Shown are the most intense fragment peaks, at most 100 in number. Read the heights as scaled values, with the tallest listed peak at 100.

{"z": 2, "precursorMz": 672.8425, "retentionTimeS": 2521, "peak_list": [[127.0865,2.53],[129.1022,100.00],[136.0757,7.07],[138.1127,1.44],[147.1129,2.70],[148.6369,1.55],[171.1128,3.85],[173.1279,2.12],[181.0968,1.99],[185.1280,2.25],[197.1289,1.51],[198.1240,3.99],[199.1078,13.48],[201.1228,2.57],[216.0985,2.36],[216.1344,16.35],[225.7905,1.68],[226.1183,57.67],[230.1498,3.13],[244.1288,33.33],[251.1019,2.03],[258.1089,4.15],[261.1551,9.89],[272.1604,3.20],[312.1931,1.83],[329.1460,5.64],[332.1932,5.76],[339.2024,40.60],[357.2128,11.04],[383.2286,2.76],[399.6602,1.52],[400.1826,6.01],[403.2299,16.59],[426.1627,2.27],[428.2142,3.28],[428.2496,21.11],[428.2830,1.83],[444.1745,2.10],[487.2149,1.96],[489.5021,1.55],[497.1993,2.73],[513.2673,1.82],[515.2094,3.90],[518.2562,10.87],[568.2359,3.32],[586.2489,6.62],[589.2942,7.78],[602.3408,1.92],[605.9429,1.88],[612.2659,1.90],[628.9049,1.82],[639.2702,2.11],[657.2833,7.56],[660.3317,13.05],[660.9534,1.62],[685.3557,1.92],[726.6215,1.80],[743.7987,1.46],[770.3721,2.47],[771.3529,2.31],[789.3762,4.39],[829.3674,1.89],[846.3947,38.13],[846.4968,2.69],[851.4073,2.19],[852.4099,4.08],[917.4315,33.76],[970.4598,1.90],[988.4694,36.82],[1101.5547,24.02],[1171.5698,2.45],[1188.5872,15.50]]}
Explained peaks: 147.11 [y1 +K], 261.16 [y2 +N], 332.19 [y3 +A], 403.23 [y4 +A], 518.26 [y5 +D], 589.29 [y6 +A], 660.33 [y7 +A], 789.38 [y8 +E], 846.39 [y9 +G], 917.43 [y10 +A], 988.47 [y11 +A], 1101.55 [y12 +L], 1188.59 [y13 +S], 244.13 [b2 +[Carbamidomethyl]-VS], 357.21 [b3 +L], 428.25 [b4 +A], 685.36 [b7 +AGE], 829.37 [y9-NH3], 970.46 [y11-H2O], 226.12 [b2-H2O], 339.20 [b3-H2O], 129.10 [a1], 216.13 [a2], 173.13 [internal SL-CO], 185.13 [internal LA], 201.12 [internal SL], 258.11 [internal AGE], 272.16 [internal SLA], 329.15 [internal AAGE]
Candidates, best first:
1. [Carbamidomethyl]-VSLAAGEAADAANK - 0.90
Modified residues: carbamidomethylation on the N-terminus
Elemental formula: C55H93N17O22
Precursor mass error: +1.7 ppm
Matched intensity: 80%
Protein: Perilipin-4-like isoform X1 (LOC113502218, A0A7E5WFK9)
Organism: Trichoplusia ni
Measured neutral mass: 1343.670 Da

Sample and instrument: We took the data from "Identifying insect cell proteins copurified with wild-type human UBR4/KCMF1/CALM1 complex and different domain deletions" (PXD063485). The sample was prepared from Trichoplusia ni. Sample details: strain: High Five cells; material: purified recombinant human UBR4/KCMF1/CALM1 complex with copurified insect proteins; extract: HisTrap affinity and size-exclusion purification. Cleavage enzyme: trypsin. Tandem mass spectra were obtained on Orbitrap Exploris 480 by means of HCD fragmentation.